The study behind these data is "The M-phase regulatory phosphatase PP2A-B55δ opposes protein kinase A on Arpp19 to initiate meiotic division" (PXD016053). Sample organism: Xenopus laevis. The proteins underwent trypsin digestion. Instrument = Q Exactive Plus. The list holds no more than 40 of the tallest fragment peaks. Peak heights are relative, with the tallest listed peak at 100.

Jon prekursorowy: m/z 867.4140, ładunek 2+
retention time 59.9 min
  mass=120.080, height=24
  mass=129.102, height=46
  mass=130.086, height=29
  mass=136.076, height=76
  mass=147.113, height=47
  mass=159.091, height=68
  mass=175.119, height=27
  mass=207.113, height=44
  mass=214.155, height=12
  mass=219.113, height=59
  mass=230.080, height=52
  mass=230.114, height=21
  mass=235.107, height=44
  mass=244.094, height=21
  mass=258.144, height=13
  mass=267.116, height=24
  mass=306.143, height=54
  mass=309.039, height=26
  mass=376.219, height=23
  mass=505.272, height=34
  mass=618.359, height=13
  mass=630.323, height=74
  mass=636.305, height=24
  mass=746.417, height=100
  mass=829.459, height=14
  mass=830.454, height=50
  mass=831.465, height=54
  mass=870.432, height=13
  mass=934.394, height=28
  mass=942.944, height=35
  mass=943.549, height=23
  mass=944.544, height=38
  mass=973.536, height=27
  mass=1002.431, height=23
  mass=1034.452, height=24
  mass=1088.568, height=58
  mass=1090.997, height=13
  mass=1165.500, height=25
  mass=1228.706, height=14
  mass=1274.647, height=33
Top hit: ICDQWDNLGALTQTR, very high
PTMs: none
Precursor mass error: -3.9 ppm
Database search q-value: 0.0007
Precursor neutral mass: 1732.813 Da
Stretches of unproven order: I1-Q4, N7-L8, G9-A10, T12-T14
Peak assignments: 175.119 y1 +R | 505.272 y4 +TQT | 618.359 y5 +L | 746.417 y7 +GA | 973.536 y9 +NL | 1088.568 y10 +D | 1274.647 y11 +W | 159.091 Imm-W